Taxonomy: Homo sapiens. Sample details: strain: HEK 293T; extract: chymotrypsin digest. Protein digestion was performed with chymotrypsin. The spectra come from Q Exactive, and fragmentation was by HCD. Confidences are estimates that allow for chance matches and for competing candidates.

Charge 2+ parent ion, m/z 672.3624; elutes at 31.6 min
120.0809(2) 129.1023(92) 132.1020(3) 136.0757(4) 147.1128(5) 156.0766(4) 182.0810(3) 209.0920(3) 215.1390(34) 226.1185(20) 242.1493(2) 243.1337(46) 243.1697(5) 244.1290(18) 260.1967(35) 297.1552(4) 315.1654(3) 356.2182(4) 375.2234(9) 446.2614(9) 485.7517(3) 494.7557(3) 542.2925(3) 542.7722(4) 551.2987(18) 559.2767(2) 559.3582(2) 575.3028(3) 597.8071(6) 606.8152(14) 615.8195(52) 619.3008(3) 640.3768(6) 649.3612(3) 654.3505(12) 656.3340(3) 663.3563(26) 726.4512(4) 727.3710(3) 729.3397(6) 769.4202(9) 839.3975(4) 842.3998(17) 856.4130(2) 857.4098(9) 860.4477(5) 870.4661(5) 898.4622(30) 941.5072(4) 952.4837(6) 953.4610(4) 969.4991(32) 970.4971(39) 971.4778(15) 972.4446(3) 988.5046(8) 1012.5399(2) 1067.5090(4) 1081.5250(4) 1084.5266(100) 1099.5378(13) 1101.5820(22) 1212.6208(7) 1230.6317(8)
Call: IELQREEADKL (confidence 0.99)
Molecular formula: C57H98N16O21
Calculated monoisotopic mass: 1342.7092 Da
Precursor mass error: +0.7 ppm
Cleavages seen: 10 of 10
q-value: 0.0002
Protein: Heterogeneous nuclear ribonucleoprotein U-like protein 1 (HNRNPUL1, Q9BUJ2)
Residues: 580-590
Observed mass: 1342.710 Da
Peaks accounted for: 132.1020 y1; 260.1967 y2; 375.2234 y3; 446.2614 y4; 575.3028 y5; 860.4477 y7; 988.5046 y8; 494.7557 y8²⁺; 1101.5820 y9; 551.2987 y9²⁺; 1230.6317 y10; 615.8195 y10²⁺; 243.1337 b2; 356.2182 b3; 640.3768 b5; 769.4202 b6; 898.4622 b7; 969.4991 b8; 1084.5266 b9; 542.7722 b9²⁺; 1212.6208 b10; 606.8152 b10²⁺; 243.1697 y2-NH3; 970.4971 y8-H2O; 971.4778 y8-NH3; 485.7517 y8-H2O²⁺; 542.2925 y9-H2O²⁺; 1067.5090 b9-NH3; 597.8071 b10-H2O²⁺; 215.1390 a2; 870.4661 a7; 941.5072 a8; 663.3563 prec-H2O²⁺; 242.1493 internal LQ; 244.1290 internal DK; 315.1654 internal ADK